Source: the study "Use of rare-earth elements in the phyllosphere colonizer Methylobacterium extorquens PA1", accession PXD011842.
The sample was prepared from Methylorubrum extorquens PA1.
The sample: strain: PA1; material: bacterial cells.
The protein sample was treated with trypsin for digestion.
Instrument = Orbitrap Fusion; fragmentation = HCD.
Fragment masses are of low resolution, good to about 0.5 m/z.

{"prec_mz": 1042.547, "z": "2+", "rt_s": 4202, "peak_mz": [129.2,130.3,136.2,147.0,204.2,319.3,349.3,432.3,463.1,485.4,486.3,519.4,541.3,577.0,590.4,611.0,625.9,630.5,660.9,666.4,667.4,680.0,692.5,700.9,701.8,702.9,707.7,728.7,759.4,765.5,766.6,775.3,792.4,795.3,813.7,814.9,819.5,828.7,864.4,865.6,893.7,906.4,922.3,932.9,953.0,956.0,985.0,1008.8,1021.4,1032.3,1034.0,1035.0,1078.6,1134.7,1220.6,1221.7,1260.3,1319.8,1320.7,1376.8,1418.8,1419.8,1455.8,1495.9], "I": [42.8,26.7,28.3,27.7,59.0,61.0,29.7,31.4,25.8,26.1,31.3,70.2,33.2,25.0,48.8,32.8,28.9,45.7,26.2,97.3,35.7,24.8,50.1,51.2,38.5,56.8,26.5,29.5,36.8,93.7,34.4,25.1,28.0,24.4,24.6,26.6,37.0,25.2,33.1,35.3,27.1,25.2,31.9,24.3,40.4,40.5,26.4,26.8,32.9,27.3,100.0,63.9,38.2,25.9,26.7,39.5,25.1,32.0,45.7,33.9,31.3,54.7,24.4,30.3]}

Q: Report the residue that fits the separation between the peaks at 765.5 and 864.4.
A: It works out to 98.9, which fits valine (V) (residue mass 99.1).

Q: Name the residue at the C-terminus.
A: The residue is lysine (K).

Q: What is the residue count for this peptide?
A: 20 amino acid residues.

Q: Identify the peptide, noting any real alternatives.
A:
#1 KLANYTQMGGGVVVFSLDGK (almost certain, 99%)

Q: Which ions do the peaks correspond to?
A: 129.2 is y1-H2O; 136.2 is Y immonium; 147.0 is y1; 204.2 is y2; 319.3 is y3; 432.3 is y4; 519.4 is y5; 590.4 is b5; 611.0 is b12++; 666.4 is y6; 667.4 is y6 iso1; 765.5 is y7; 766.6 is y7 iso1; 819.5 is b7; 864.4 is y8; 922.3 is y18++; 1134.7 is y12; 1220.6 is b12; 1319.8 is b13; 1418.8 is b14

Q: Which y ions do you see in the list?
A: y1, y2, y3, y4, y5, y6, y7, y8, y12 and y18.

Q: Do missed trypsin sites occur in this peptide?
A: 1, after K1.

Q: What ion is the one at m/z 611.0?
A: The ion b12++ gives the peak at m/z 611.0; it corresponds to the first 12 residues (KLANYTQMGGGV), charge 2+.